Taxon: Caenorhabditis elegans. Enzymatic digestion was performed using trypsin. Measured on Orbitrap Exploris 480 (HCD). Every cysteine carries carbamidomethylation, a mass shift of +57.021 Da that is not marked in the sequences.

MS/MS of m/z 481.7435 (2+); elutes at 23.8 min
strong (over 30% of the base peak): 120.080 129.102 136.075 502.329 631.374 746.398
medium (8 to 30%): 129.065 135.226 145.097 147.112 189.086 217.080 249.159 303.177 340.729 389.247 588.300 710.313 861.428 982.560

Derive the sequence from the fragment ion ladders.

The precursor sits at m/z 481.7435 with charge 2+, so the neutral mass is 961.472 Da.

y series, C-terminal residue first, counted from water plus a proton (19.018):
y 389.247: +370.229 = a stretch that the mass alone does not identify
y 502.329: +113.082 = L/I
y 631.374: +129.045 = E
y 746.398: +115.024 = D
y 861.428: +115.030 = D
From: last y ion; to: whole peptide (MH+); difference: 101.05 = T

Combined: TDDEL<370.229>. These steps give only the mass of each gap. I and L are not distinguished.

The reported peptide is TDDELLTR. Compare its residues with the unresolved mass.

370.229: LTR, 370.233 by calculation
Calculated mass 961.472 Da; observed 961.472 Da.

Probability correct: 99%
Peak annotations: {"189.086": "a2", "217.080": "b2", "389.247": "y3", "502.329": "y4", "631.374": "y5", "746.398": "y6", "861.428": "y7"}